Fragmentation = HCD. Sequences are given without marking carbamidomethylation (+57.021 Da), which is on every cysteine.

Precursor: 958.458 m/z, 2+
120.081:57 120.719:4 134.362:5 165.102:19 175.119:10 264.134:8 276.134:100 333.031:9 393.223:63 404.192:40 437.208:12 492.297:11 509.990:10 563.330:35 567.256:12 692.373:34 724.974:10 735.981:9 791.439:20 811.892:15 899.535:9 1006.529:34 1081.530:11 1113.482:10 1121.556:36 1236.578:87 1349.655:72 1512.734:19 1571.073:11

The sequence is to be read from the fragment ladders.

The precursor has m/z 958.458 and charge 2+, which gives a neutral mass of 1914.901 Da.

y series | from C-terminus | start H2O + H+ (19.018):
y1 175.119: +156.101 = R
y3 393.223: +218.104 = perhaps A + F (order unknown)
y4 492.297: +99.074 = V
y5 563.330: +71.033 = A
y6 692.373: +129.043 = E
y7 791.439: +99.066 = V
y9 1006.529: +215.090 = perhaps N + T, or Q + S (order unknown)
y10 1121.556: +115.027 = D
y11 1236.578: +115.022 = D
y12 1349.655: +113.077 = L/I
y13 1512.734: +163.079 = Y
From the last y ion to the whole peptide (MH+): 403.17 = residues not identified by this step

b ladder, read from the N-terminal end, beginning with a proton (1.007):
b2 276.134: +275.127 = perhaps F + Q, or K + M(+15.99) (order unknown)
b3 404.192: +128.058 = Q
b4 567.256: +163.064 = Y

These singly charged ions give only part of the sequence: [275.127]QYLDD[215.090]VEAV[218.104]R. L = Leu or Ile.

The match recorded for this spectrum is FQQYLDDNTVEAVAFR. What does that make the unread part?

275.127: FQ, 275.127 by calculation
215.090: NT, 215.091 by calculation
218.104: AF, 218.106 by calculation
The whole peptide comes to 1914.911 Da, against 1914.901 measured.

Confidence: 90%
Ion assignments:
b2: 276.134
y11: 1236.578
y12: 1349.655
y3: 393.223
imm. F: 120.081
b3: 404.192
y10: 1121.556
y5: 563.330
y9: 1006.529
y6: 692.373
y7: 791.439
y13: 1512.734
y14-H2O++: 811.892
b4: 567.256
y4: 492.297
y1: 175.119